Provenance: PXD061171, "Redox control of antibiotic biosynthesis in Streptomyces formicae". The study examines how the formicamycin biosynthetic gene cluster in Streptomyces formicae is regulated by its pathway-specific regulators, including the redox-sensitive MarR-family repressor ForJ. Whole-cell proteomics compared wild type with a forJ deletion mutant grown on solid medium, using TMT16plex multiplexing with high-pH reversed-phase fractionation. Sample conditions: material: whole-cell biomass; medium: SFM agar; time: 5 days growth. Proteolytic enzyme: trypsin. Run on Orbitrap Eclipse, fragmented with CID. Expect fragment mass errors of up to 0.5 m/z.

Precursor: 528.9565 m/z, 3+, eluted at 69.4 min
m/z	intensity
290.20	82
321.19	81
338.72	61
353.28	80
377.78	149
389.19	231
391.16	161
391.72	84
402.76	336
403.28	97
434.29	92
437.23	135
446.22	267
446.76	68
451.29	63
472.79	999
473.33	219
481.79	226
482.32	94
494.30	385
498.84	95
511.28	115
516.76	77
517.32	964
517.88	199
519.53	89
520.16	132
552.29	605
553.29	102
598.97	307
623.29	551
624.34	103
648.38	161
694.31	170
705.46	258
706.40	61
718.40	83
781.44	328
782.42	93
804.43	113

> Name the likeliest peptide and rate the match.
[+304.2071]-LTDAVSAAYVDR [99%]

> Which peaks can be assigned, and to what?
290.20 (y2), 338.72 (y6-18^2+), 389.19 (y3), 391.16 (y7^2+), 402.76 (b5^2+), 437.23 (b6-18^2+), 446.22 (b6^2+), 472.79 (b7-18^2+), 481.79 (b7^2+), 517.32 (b8^2+), 552.29 (y4), 553.29 (y4 M+1), 598.97 (b9^2+), 623.29 (y5), 624.34 (y5 M+1), 648.38 (b10^2+), 694.31 (y6), 705.46 (b4), 706.40 (b4 M+1), 781.44 (y7), 782.42 (y7 M+1), 804.43 (b5)

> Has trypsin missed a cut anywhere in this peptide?
The peptide contains none.

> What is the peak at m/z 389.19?
For m/z 389.19, the assignment is y3: the last 3 residues (VDR), charge 1+.

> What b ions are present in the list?
b4, b5, b6, b7, b8, b9 and b10.